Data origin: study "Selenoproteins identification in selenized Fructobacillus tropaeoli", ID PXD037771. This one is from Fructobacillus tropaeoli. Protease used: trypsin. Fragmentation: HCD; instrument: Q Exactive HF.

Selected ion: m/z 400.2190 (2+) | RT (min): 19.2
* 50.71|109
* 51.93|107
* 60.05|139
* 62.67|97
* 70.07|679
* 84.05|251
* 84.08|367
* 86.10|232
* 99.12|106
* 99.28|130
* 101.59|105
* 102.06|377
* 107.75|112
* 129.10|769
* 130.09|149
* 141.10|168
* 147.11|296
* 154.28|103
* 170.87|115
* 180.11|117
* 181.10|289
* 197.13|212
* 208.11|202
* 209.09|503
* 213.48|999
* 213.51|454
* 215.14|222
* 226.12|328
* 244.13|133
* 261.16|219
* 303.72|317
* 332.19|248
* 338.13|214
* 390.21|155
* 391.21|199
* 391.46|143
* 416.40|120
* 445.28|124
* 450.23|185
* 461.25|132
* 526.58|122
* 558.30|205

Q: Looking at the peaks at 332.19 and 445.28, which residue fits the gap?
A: Taking the difference yields 113.09, in agreement with leucine or isoleucine (L/I), residue mass 113.08.

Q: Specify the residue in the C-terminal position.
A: Lysine (K)

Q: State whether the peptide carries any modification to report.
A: No, none.

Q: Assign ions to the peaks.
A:
m/z 147.11: y1 +K
m/z 261.16: y2 +N
m/z 332.19: y3 +A
m/z 445.28: y4 +L
m/z 226.12: b2 +QP
m/z 129.10: y1-H2O
m/z 130.09: y1-NH3
m/z 244.13: y2-NH3
m/z 208.11: b2-H2O
m/z 209.09: b2-NH3
m/z 338.13: b3-NH3
m/z 450.23: b4-H2O
m/z 391.21: prec-H2O^2+
m/z 70.07: P immonium
m/z 84.05: E-H2O immonium
m/z 84.08: K-NH3 immonium
m/z 86.10: L/I immonium
m/z 102.06: E immonium

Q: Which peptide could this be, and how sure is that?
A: QPELANK
Posterior probability: 98%

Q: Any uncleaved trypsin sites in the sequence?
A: None were missed.

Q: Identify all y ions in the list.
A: y1, y2, y3 and y4.

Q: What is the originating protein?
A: ATP synthase subunit c (atpE, A0A3F3H2M9), residues 40 to 46.